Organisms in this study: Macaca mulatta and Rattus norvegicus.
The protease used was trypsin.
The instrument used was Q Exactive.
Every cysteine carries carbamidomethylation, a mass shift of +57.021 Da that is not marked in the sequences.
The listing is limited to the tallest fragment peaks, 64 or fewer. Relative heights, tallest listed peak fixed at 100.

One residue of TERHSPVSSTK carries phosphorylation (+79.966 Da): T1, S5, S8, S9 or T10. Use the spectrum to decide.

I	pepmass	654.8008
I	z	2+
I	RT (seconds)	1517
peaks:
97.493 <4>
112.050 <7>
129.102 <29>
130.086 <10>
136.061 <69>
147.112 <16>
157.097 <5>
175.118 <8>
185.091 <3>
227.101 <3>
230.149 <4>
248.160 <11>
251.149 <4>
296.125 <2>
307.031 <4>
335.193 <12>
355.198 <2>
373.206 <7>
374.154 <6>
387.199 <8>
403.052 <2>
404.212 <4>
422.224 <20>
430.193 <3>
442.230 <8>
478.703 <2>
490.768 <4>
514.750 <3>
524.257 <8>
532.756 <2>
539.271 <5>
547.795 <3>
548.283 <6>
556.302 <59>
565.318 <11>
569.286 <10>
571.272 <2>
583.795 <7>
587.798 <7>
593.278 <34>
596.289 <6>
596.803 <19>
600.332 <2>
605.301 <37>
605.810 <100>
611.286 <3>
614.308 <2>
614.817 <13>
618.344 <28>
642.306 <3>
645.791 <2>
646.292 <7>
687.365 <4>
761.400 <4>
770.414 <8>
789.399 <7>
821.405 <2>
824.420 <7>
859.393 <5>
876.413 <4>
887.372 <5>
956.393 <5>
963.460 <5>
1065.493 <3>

The modification lies on S5, hence TERHS[Phospho]PVSSTK. Compatible with y4 at 422.224, y6 at 618.344 and b7 at 887.372: S5. Not compatible: S8. Placement on S5 fits b3 at 387.199 and b4 at 524.257; placement on T1 does not. y3 at 335.193, y4 at 422.224 and y6 at 618.344 can be explained by S5 but not by S9.

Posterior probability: 0.99
Annotated peaks: {"147.112": "y1", "248.160": "y2", "335.193": "y3", "422.224": "y4", "618.344": "y6", "387.199": "b3", "524.257": "b4", "887.372": "b7", "129.102": "y1-H2O", "130.086": "y1-NH3", "230.149": "y2-H2O", "404.212": "y4-H2O", "600.332": "y6-H2O", "687.365": "y7-H3PO4", "824.420": "y8-H3PO4", "490.768": "y9-H3PO4++", "593.278": "b5-H3PO4", "789.399": "b7-H3PO4", "956.393": "b8-H2O", "478.703": "b8-H2O++", "963.460": "b9-H3PO4", "532.756": "b10-H3PO4++", "605.810": "p-H3PO4++", "645.791": "p-H2O++", "646.292": "p-NH3++"}